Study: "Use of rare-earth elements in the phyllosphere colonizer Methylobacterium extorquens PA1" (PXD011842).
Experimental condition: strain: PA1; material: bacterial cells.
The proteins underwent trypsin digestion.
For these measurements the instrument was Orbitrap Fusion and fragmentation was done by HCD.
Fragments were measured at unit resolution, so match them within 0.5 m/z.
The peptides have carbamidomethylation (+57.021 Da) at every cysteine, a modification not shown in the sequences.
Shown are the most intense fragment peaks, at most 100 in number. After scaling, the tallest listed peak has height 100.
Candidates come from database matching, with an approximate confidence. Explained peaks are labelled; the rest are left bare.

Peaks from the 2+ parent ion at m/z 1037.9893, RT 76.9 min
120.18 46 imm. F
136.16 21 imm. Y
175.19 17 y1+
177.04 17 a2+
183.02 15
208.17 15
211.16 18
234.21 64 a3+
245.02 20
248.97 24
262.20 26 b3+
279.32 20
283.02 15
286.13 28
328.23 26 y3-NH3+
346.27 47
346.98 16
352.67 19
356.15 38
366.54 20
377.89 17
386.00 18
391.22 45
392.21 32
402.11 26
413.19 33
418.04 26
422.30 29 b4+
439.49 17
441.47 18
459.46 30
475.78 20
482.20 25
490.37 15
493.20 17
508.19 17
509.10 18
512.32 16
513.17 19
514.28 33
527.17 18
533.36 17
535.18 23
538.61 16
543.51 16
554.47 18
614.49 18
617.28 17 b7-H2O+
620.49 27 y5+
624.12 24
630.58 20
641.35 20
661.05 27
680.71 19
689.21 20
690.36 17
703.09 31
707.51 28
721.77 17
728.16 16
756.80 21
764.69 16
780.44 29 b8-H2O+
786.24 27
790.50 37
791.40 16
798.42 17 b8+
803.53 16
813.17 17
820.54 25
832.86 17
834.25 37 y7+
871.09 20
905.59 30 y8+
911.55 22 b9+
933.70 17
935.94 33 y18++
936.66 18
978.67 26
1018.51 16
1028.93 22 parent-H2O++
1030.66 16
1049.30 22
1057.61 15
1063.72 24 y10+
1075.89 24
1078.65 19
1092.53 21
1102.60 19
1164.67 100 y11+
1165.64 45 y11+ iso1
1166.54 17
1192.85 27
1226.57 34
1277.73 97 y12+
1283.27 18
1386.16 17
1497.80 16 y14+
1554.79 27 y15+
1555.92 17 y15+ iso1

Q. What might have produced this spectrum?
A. GFGCVGGYITGTATLCDAVR
Confidence: 99%

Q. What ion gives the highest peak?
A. For m/z 1164.67, the assignment is y11+: the last 11 residues (TGTATLCDAVR), charge 1+.

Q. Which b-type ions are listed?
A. b3, b4, b8 and b9.